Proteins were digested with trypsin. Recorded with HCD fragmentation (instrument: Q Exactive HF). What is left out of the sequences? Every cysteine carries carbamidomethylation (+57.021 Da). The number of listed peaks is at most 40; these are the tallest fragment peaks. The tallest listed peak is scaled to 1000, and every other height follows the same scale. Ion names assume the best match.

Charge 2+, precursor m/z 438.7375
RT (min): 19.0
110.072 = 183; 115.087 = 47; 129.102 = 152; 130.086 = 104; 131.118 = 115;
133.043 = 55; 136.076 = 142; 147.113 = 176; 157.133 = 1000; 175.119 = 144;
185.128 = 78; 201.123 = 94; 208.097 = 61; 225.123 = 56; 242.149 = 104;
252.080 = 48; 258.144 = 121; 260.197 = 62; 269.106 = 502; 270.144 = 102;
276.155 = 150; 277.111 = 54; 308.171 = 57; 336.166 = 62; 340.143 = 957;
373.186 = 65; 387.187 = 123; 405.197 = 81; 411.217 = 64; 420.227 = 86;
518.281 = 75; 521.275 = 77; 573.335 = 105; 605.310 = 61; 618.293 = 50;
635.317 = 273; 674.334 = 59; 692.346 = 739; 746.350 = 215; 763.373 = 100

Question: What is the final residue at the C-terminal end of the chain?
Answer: K, that is, lysine.

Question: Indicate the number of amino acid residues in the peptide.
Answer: 8 residues long.

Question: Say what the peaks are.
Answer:
ion	m/z
y1 +K	147.113
y2 +E	276.155
y3 +E	405.197
y4 +L	518.281
y5 +S	605.310
y6 +S	692.346
b2 +AI	185.128
y1-H2O	129.102
y1-NH3	130.086
y2-H2O	258.144
y3-H2O	387.187
y6-H2O	674.334
a2	157.133
int IS	201.123

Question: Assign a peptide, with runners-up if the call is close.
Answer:
1) AISSLEEK, probability 99%